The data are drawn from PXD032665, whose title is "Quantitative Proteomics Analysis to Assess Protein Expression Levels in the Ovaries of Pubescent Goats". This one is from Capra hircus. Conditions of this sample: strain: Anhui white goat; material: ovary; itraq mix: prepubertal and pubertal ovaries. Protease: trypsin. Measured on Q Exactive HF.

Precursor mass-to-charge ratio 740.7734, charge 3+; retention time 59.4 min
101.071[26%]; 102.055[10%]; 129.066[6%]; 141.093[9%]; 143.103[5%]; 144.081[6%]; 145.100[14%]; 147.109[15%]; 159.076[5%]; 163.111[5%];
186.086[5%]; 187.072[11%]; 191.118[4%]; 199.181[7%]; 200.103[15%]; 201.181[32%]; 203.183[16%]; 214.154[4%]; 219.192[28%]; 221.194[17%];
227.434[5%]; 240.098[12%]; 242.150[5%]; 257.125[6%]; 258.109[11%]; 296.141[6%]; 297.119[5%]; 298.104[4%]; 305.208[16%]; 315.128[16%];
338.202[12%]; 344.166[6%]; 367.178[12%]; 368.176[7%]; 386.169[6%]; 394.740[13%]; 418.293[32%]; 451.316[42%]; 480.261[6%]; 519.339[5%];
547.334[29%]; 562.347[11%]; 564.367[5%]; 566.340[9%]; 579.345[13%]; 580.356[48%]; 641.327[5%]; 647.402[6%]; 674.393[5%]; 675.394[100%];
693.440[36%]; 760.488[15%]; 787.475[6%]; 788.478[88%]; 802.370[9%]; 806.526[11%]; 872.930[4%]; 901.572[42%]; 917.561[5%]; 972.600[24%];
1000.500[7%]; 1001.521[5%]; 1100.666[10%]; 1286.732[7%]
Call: [iTRAQ8plex]-IEQIIAQGEQLIEK[iTRAQ8plex], 0.99
Formula: C85[13C]14H170N24[15N]2O30
Monoisotopic mass: 2219.2987 Da
Bonds covered: 12 of 13
Neutral mass: 2219.298 Da
Order taken from the database: G8-E9
Assigned peaks:
101.071 → imm Q
102.055 → imm E
159.076 → internal GE-CO
186.086 → internal QG
187.072 → internal GE
200.103 → internal AQ
214.154 → internal QI-CO
240.098 → internal EQ-H2O
242.150 → internal QI
257.125 → internal AQG
258.109 → internal EQ
297.119 → internal QGE-H2O
315.128 → internal QGE
418.293 → b1
451.316 → y1
519.339 → a2
547.334 → b2
562.347 → y2-H2O
580.356 → y2
647.402 → a3
675.394 → b3
693.440 → y3
760.488 → a4
788.478 → b4
806.526 → y4
901.572 → b5
917.561 → y5-NH3
972.600 → b6
1100.666 → b7
1286.732 → b9